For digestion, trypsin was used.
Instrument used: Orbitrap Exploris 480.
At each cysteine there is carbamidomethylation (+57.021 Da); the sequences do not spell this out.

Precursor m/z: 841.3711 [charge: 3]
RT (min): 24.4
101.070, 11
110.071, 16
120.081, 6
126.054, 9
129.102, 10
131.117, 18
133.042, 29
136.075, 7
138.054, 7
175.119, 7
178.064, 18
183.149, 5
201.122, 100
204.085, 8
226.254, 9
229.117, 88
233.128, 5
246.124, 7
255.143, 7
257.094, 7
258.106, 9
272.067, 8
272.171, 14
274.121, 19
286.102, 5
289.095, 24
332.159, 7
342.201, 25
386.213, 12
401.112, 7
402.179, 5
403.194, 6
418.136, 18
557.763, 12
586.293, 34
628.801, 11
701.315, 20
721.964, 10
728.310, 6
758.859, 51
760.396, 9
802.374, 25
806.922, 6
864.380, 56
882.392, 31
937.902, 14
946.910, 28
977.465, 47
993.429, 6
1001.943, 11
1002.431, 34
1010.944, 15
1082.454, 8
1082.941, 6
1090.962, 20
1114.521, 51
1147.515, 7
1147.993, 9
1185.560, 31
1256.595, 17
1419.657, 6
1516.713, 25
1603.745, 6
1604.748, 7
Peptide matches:
1) DILCQECSPYAAHLYDAENPR - 99%
Molecular formula: C107H160N30O37S2 | Monoisotopic mass: 2521.1002 Da | Precursor mass error: -3.5 ppm | Bonds covered: 18 of 20 | Measured neutral mass: 2521.091 Da
Peak identities:
175.119,y1+
272.171,y2+
386.213,y3+
586.293,y5+
701.315,y6+
864.380,y7+
977.465,y8+
1114.521,y9+
557.763,y9++
1185.560,y10+
1256.595,y11+
628.801,y11++
1419.657,y12+
1516.713,y13+
758.859,y13++
1603.745,y14+
802.374,y14++
882.392,y15++
946.910,y16++
1010.944,y17++
1090.962,y18++
229.117,b2+
342.201,b3+
255.143,y2-NH3+
937.902,y16-H2O++
1001.943,y17-H2O++
1002.431,y17-NH3++
201.122,a2+
246.124,int(LC-CO)
258.106,int(QE)
274.121,int(LC)
289.095,int(CQ)
332.159,int(PYA)
402.179,int(LCQ)
403.194,int(PYAA)
418.136,int(CQE)
101.070,imm. Q
110.071,imm. H
133.042,imm. C(cam)
136.075,imm. Y
1604.748,y14+ isotope